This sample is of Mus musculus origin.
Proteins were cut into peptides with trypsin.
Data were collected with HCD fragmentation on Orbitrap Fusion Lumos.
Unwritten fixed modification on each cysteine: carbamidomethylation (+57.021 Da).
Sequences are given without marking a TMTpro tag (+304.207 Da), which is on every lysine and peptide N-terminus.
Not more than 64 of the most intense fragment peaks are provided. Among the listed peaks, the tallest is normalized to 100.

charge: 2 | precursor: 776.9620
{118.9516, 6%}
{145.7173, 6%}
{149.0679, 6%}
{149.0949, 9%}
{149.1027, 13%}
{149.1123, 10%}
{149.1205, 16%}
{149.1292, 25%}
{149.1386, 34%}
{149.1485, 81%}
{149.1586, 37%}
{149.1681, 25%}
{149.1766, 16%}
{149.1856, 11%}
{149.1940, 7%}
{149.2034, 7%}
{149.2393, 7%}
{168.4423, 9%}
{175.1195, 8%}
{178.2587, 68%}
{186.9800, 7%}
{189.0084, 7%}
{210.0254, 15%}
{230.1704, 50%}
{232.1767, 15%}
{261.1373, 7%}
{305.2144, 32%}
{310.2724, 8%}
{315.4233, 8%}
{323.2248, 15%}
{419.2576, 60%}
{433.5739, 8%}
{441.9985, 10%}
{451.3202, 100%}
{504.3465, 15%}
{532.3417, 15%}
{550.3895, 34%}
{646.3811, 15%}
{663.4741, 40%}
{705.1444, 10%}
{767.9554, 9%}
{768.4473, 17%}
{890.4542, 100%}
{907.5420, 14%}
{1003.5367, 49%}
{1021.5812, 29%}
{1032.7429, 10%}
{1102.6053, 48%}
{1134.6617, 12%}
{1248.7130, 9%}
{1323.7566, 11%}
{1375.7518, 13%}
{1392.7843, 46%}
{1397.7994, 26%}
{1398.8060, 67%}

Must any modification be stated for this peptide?
No, none.

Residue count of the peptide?
Its length is 8 residues.

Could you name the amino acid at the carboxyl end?
That is lysine (K).

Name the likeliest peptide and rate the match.
NINEDIVK (99%)

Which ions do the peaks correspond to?
890.4542  b5
451.3202  y1
419.2576  b1
1003.5367  b6
1102.6053  b7
663.4741  y3
550.3895  y2
305.2144  cleaved tag
1021.5812  y6
768.4473  p-NH3^2
532.3417  b2
646.3811  b3
504.3465  a2
907.5420  y5
1134.6617  y7
767.9554  p-H2O^2

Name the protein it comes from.
Caveolin-3 (Cav3, P51637), residues 31 to 38.